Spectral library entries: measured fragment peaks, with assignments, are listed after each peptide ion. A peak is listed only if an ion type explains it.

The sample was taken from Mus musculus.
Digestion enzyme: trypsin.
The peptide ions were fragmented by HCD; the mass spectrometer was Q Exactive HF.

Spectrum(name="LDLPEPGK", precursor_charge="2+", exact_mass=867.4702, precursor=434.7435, peakList={
    102.056: (5.4, "Imm-E"),
    129.102: (39.0, "y1-H2O"),
    130.087: (24.2, "y1-NH3"),
    147.113: (46.1, "y1"),
    155.082: (1.7, "internal PG"),
    183.149: (2.1, "internal LP-CO"),
    186.124: (1.7, "y2-H2O"),
    187.107: (1.7, "y2-NH3"),
    199.107: (3.8, "internal PE-CO"),
    201.123: (20.4, "a2"),
    204.134: (8.9, "y2"),
    211.108: (8.3, "b2-H2O"),
    211.144: (1.8, "internal LP"),
    227.103: (9.4, "internal PE"),
    229.118: (35.2, "b2"),
    264.144: (6.8, "y5 2+"),
    283.177: (4.5, "y3-H2O"),
    301.187: (100.0, "y3"),
    320.687: (1.8, "y6 2+"),
    412.218: (10.2, "y4-H2O"),
    430.232: (4.3, "y4"),
    509.273: (26.5, "y5-H2O"),
    527.283: (46.6, "y5"),
    622.362: (2.0, "y6-H2O"),
    623.341: (2.0, "y6-NH3"),
    640.366: (20.6, "y6"),
    737.386: (1.7, "y7-H2O"),
    755.396: (19.8, "y7")
})
Confidence in the match: very high

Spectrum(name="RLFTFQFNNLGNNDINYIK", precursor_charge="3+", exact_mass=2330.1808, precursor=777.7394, peakList={
    101.072: (17.5, "Imm-Q"),
    120.081: (92.5, "Imm-F"),
    129.103: (29.5, "y1-H2O"),
    130.086: (23.4, "y1-NH3"),
    136.076: (22.2, "Imm-Y"),
    147.113: (36.9, "y1"),
    200.140: (10.7, "internal NL-CO"),
    228.134: (8.2, "internal NL"),
    229.094: (9.4, "internal NN"),
    260.197: (17.4, "y2"),
    262.119: (10.3, "internal FN"),
    376.162: (7.4, "internal FNN"),
    397.218: (6.5, "b6 2+"),
    417.262: (11.6, "b3"),
    423.259: (12.3, "y3"),
    518.308: (23.4, "b4"),
    537.305: (20.9, "y4"),
    576.288: (12.0, "b9-NH3 2+"),
    584.801: (19.9, "b9 2+"),
    632.828: (8.0, "b10-NH3 2+"),
    641.341: (12.4, "b10 2+"),
    641.844: (15.7, "b10 2+ isotope"),
    650.393: (14.4, "y5"),
    665.380: (36.4, "b5"),
    793.437: (72.9, "b6"),
    832.894: (6.5, "b14-NH3 2+"),
    912.515: (14.5, "a7"),
    940.505: (29.3, "b7"),
    993.501: (26.2, "y8"),
    1033.495: (16.8, "y9-NH3"),
    1050.523: (100.0, "y9"),
    1054.553: (23.6, "b8"),
    1151.556: (10.0, "b9-NH3"),
    1163.608: (16.2, "y10"),
    1168.589: (40.9, "b9"),
    1277.641: (7.2, "y11"),
    1281.665: (7.8, "b10"),
    1391.694: (4.0, "y12")
})
Confidence in the match: very high